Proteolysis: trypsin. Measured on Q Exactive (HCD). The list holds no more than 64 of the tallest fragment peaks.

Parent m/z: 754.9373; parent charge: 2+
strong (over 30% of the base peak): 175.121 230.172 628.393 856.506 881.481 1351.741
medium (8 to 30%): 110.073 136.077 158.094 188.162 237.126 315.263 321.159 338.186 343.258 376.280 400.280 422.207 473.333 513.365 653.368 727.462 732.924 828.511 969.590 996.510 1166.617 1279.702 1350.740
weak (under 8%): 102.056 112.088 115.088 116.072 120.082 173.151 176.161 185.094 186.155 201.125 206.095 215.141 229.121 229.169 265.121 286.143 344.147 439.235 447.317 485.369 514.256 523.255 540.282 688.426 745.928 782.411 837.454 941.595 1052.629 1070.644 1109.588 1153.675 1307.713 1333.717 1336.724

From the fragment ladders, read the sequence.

The precursor has m/z 754.9373 and charge 2+, which gives a neutral mass of 1507.860 Da.

y series, C-terminal end first, starting from the mass of water plus a proton (19.018):
y1 175.121: +156.103 = R
y2 338.186: +163.065 = Y
y3 439.235: +101.049 = T
y4 540.282: +101.047 = T
y5 653.368: +113.086 = L/I
y6 782.411: +129.043 = E
y7 881.481: +99.070 = V
y8 996.510: +115.029 = D
y9 1109.588: +113.078 = L/I
y10 1166.617: +57.029 = G
From the last y ion to the whole peptide (MH+): 342.25 = L/I with the terminal +229.16

b ions: N-terminus first, starting mass one proton (1.007):
b1 343.258: +342.251 = L/I with the terminal +229.16
b2 400.280: +57.022 = G
b3 513.365: +113.085 = L/I
b4 628.393: +115.028 = D
b5 727.462: +99.069 = V
b6 856.506: +129.044 = E
b7 969.590: +113.084 = L/I
b8 1070.644: +101.054 = T
Whole peptide (MH+, less water) minus the last b ion: 420.21 = a stretch of undetermined residues

Match = (tmt)-LGLDVEITTYR, mass (calc.) = 1507.845 Da. The steps do not tell L from I, so the letters chosen there are not shown by the ladders.

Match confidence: 0.99
Peaks accounted for:
m/z 230.172: tag ion
m/z 628.393: b4
m/z 856.506: b6
m/z 881.481: y7
m/z 175.121: y1
m/z 1166.617: y10
m/z 136.077: Y immonium
m/z 727.462: b5
m/z 343.258: b1
m/z 653.368: y5
m/z 315.263: a1
m/z 400.280: b2
m/z 321.159: y2-NH3
m/z 969.590: b7
m/z 158.094: y1-NH3
m/z 513.365: b3
m/z 996.510: y8
m/z 237.126: internal TY-CO
m/z 828.511: a6
m/z 338.186: y2
m/z 422.207: y3-NH3
m/z 102.056: E immonium
m/z 485.369: a3
m/z 540.282: y4
m/z 745.928: precursor-H2O++
m/z 286.143: internal GLD
m/z 1109.588: y9
m/z 782.411: y6
m/z 229.121: internal LD
m/z 439.235: y3
m/z 265.121: internal TY
m/z 523.255: y4-NH3
m/z 112.088: R-NH3 immonium
m/z 1153.675: b9-H2O
m/z 215.141: internal IT
m/z 1052.629: b8-H2O
m/z 1070.644: b8
m/z 344.147: internal DVE
m/z 941.595: a7
m/z 201.125: internal LD-CO